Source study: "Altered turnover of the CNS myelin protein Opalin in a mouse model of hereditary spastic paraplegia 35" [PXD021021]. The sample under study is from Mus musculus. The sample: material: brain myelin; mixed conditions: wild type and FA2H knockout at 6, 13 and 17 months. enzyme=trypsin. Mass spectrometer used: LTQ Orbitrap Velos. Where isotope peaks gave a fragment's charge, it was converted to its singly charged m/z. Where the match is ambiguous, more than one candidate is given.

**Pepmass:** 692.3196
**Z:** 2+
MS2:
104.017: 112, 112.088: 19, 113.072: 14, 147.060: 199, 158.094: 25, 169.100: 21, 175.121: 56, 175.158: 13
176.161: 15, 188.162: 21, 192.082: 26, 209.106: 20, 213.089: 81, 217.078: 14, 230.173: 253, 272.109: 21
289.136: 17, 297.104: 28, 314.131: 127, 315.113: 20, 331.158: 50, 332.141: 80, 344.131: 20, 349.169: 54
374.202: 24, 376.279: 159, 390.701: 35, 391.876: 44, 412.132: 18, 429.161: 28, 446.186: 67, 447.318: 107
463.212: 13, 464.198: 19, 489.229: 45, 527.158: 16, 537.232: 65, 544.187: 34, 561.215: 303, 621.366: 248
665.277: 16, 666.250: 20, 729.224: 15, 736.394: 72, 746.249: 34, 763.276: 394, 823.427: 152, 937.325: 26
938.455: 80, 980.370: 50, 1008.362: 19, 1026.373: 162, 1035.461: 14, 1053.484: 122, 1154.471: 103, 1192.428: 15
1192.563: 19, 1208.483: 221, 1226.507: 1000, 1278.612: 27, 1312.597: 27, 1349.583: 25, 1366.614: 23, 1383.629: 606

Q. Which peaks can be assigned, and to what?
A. 376.28 (y1) | 447.32 (y2) | 621.37 (y3) | 736.39 (y4) | 823.43 (y5) | 938.46 (y6) | 1053.48 (y7) | 331.16 (b2) | 446.19 (b3) | 561.22 (b4) | 763.28 (b6) | 937.33 (b7) | 1008.36 (b8) | 1192.56 (y8-NH3) | 314.13 (b2-NH3) | 429.16 (b3-NH3) | 544.19 (b4-NH3) | 272.11 (b4-H2O(2+)) | 746.25 (b6-NH3) | 147.06 (a1) | 980.37 (a8) | 1383.63 (p) | 112.09 (R-NH3 immonium) | 230.17 (cleaved tag)

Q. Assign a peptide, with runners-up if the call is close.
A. C[Propionamide]RDDSDC[Propionamide]AK[TMT6plex], probable

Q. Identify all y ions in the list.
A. y1, y2, y3, y4, y5, y6 and y7.

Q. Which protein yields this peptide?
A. Disintegrin and metalloproteinase domain-containing protein 10 (Adam10, O35598), residues 525 to 533.